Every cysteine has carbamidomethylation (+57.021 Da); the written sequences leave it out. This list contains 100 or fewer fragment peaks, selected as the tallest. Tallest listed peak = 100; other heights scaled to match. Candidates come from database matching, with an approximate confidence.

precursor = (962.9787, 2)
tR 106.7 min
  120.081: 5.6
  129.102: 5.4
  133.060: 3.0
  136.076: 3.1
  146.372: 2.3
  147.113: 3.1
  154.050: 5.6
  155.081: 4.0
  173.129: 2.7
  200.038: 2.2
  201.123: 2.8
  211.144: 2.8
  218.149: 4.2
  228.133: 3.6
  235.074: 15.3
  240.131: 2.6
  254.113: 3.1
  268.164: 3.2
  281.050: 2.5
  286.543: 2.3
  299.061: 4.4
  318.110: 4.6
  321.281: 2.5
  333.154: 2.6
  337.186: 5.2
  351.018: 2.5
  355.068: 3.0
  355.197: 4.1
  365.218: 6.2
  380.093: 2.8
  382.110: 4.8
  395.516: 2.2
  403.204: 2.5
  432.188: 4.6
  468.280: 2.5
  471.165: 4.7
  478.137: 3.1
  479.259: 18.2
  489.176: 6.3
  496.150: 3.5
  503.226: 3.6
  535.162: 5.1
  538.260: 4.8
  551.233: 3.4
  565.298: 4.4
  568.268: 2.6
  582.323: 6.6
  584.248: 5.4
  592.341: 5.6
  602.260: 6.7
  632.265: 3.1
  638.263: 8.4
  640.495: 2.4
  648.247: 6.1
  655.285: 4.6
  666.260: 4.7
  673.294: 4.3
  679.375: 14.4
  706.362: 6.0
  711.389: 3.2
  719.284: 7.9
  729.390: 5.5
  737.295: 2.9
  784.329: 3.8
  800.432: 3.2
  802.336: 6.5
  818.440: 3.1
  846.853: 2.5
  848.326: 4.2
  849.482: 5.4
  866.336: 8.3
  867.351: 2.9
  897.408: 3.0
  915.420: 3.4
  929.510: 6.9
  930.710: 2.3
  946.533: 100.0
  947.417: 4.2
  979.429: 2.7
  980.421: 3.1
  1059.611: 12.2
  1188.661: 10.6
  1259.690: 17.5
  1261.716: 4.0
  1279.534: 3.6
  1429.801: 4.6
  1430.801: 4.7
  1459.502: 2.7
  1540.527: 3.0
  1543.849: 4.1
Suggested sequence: SM(ox)M(ox)GGGLAEIPGLSINFAK 0.99
Elemental formula: C83H137N21O27S2 | Precursor error: -0.3 ppm | Explained intensity: 71% | Bonds covered: 14 of 18 | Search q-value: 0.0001 | Neutral mass: 1923.943 Da | Order taken from the database: S1-M2, G6-L7, G12-L13
Peak identities: 946.533 y9, 479.259 y4, 1259.690 y12, 235.074 b2, 679.375 y6, 1059.611 y10, 1188.661 y11, 638.263 a7, 866.336 b9, 719.284 b8-H2O, 929.510 y9-NH3, 602.260 b7-CH4SO, 582.323 int(PGLSIN), 802.336 b9-CH4SO, 489.176 b6-CH4SO, 365.218 y3, 648.247 b7-H2O, 120.081 imm F, 592.341 y5, 129.102 y1-H2O, 849.482 y8, 535.162 b6-H2O, 382.110 b3, 1430.801 y14 M+1, 666.260 b7, 1429.801 y14, 318.110 b3-CH4SO, 673.294 b8-CH4SO, 848.326 b9-H2O, 218.149 y2, 355.197 int(PGLS), 1543.849 y16, 155.081 int(PG), 228.133 int(IN), 496.150 b5, 915.420 b10-CH4SO, 268.164 int(IPG), 147.113 y1, 478.137 b5-H2O, 737.295 b8, 201.123 y2-NH3, 211.144 int(IP), 979.429 b10, 333.154 int(NFA), 468.280 int(PGLSI)

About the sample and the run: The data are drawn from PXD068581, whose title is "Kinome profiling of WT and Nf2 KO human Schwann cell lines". The biological source of the sample is Homo sapiens. Sample details: strain: hTERT ipn02.3 2lambda Schwann cell line; material: cultured Schwann cells; genotype: NF2 knockout; clone: NF2 knockout clone 3; medium: DMEM with 10% fetal bovine serum; extract: multiplexed kinase inhibitor bead (MIB) enrichment. Cleavage enzyme: trypsin. Run on Q Exactive HF, fragmented with HCD.